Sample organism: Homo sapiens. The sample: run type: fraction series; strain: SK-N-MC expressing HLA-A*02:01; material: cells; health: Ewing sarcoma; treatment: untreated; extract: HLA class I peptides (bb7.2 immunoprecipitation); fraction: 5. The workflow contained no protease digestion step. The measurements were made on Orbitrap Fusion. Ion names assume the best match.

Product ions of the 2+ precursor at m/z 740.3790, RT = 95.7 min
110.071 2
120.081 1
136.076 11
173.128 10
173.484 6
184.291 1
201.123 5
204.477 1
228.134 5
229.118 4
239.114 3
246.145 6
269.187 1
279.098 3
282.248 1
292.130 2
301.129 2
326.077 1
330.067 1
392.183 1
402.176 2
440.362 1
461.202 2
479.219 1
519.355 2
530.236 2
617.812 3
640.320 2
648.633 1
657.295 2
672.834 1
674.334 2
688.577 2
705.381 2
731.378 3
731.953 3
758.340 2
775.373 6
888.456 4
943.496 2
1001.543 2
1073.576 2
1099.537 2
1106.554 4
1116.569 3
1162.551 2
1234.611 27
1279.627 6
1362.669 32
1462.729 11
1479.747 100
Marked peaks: y2+ +QV = 246.145, y6+ = 775.373, y7+ +I = 888.456, y8+ +L = 1001.543, y9+ +D = 1116.569, y10+ +Y = 1279.627, y10++ = 640.320, b2+ +SL = 201.123, b4+ +YD = 479.219, b6+ +LI = 705.381, b8+ +TH = 943.496, b9+ +Y = 1106.554, b10+ +Q = 1234.611, b10++ = 617.812, b11+ +Q = 1362.669, y2-H2O+ = 228.134, y2-NH3+ = 229.118, y5-NH3+ = 657.295, y6-NH3+ = 758.340, y9-NH3+ = 1099.537, b4-H2O+ = 461.202, b11-H2O++ = 672.834, a2+ = 173.128, p-H2O++ = 731.378, p+ = 1479.747, TH internal = 239.114, YD internal = 279.098, YQ internal = 292.130, HY internal = 301.129, LYD internal = 392.183, THY internal = 402.176, THYQ internal = 530.236, immonium H = 110.071, immonium Y = 136.076
Matches:
* SLYDLITHYQQV 0.99
Molecular formula: C68H102N16O21; Calculated monoisotopic mass: 1478.7405 Da; Precursor mass error: +2.0 ppm; Explained intensity: 87%; From protein: 1-phosphatidylinositol 4,5-bisphosphate phosphodiesterase gamma-1 (PLCG1, P19174); Position in protein: 631-642; Taxon: Homo sapiens; Observed mass: 1478.743 Da; Order not shown by the fragments: S1-L2, T7-H8